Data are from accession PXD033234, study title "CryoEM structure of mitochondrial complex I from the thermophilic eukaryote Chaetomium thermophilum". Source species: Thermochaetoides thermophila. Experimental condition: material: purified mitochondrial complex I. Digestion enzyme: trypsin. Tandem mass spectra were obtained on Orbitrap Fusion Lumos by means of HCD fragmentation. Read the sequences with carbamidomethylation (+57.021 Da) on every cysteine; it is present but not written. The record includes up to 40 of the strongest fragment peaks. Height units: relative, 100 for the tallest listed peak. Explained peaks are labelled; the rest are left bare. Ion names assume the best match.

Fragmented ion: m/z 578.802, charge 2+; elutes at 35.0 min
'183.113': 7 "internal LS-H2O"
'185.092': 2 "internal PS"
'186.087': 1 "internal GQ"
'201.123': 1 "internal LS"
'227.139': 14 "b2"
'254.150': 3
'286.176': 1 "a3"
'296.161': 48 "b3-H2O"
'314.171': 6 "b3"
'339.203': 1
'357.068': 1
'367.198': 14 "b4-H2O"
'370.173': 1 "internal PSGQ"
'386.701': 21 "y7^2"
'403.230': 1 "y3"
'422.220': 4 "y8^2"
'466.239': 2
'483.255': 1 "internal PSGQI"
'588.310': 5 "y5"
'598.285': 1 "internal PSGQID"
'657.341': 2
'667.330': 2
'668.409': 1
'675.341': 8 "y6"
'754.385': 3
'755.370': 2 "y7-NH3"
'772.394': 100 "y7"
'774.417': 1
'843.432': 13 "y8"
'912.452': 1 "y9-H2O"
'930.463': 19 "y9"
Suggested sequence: [Acetyl]-ALSAPSGQIDR
P(correct): 0.99
Runners-up: -
PTMs: acetylation on the N-terminus
Formula: C48H81N15O18
Monoisotopic mass: 1155.5884 Da
Bonds covered: 6 of 10
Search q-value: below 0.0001
From protein: DAGKc domain-containing protein (CTHT_0031500, G0S4M1)
Position in protein: 2-12
Precursor neutral mass: 1155.589 Da
Order not shown by the fragments: A1-L2, G7-Q8, I9-R11